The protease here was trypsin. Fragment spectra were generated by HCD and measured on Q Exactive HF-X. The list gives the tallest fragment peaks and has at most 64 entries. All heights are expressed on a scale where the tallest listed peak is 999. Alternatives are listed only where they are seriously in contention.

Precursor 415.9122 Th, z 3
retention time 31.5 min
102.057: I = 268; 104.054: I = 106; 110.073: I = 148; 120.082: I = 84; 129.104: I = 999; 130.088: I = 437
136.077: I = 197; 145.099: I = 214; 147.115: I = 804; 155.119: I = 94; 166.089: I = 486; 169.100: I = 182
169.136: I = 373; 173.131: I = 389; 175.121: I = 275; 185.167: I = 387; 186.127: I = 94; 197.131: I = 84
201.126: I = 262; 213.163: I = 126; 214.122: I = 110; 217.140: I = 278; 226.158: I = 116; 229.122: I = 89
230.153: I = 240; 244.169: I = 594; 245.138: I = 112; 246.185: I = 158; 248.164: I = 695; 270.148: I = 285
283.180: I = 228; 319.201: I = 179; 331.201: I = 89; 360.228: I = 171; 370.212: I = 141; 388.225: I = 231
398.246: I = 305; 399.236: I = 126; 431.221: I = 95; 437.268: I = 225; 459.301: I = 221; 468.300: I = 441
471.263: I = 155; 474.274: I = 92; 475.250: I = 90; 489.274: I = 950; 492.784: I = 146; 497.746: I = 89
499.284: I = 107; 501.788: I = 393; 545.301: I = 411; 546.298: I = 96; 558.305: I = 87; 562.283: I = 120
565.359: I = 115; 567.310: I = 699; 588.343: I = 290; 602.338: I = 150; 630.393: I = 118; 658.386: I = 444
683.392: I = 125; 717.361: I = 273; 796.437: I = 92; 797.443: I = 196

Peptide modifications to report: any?
Nope.

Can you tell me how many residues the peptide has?
Residue count: 12.

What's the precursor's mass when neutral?
The calculation (m/z − 1.00728) × 3 returns 1244.715 Da.

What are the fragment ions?
mz,ion
147.12,y(1)+ +K
244.17,y(2)+ +P
331.20,y(3)+ +S
388.23,y(4)+ +G
489.27,y(5)+ +T
245.14,y(5)++
588.34,y(6)+ +V
545.30,b(5)+
658.39,b(6)+ +L
501.79,b(10)++
129.10,y(1)-H2O+
130.09,y(1)-NH3+
226.16,y(2)-H2O+
370.21,y(4)-H2O+
471.26,y(5)-H2O+
398.25,b(4)-H2O+
630.39,a(6)+
431.22,STEL internal
102.06,Imm-E

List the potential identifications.
KVSTELVTGSPK, 99%

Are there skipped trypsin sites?
1: after K1.

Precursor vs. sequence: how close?
The calculated m/z comes out at 415.9065, for an error of +13.7 ppm.

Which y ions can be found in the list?
y1, y2, y3, y4, y5 and y6.

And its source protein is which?
Universal stress protein (MX635_07415, A0A2R7ZZ80, Carnobacterium divergens), residues 97 to 108; it is shared, with other genes numbering 1.